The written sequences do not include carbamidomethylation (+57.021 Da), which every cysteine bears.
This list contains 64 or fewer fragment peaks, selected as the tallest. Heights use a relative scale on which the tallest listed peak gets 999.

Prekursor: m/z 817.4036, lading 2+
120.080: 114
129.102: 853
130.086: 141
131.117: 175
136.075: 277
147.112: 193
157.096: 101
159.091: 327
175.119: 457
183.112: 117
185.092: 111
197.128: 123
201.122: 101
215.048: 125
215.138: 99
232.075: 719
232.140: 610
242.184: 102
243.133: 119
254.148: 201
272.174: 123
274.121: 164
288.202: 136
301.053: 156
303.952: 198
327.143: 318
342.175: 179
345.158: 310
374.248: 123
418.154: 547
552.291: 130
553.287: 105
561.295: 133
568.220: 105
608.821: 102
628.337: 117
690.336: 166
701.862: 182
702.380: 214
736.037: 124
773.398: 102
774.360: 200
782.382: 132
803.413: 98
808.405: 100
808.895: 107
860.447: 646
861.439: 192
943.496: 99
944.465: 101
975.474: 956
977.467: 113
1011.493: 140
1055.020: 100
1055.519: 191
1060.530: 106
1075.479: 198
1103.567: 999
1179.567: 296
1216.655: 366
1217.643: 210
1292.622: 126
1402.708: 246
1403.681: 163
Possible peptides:
1. ACWLKDGIELTDGR (prob. 99%)
Molecular formula: C70H112N20O23S
Theoretical neutral mass: 1632.7930 Da
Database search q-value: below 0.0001
Source protein: Obscurin (Obscn, A2AAJ9)
Protein positions: 5878-5891
Protein's organism: Mus musculus
Observed mass: 1632.793 Da
Order not shown by the fragments: A1-C2, G7-I8, L10-D12
What each peak is: 175.119 y1, 232.140 y2, 561.295 y5, 690.336 y6, 860.447 y8, 975.474 y9, 1103.567 y10, 552.291 y10^2, 1216.655 y11, 701.862 y12^2, 232.075 b2, 418.154 b3, 774.360 b6, 944.465 b8, 808.405 p-H2O^2, 808.895 p-NH3^2, 197.128 internal LT-H2O, 215.138 internal LT, 242.184 internal LK, 243.133 internal IE, 159.091 immonium W

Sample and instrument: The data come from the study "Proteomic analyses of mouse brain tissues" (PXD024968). Sample from Mus musculus. The protease used was trypsin. These are HCD spectra acquired on Q Exactive HF.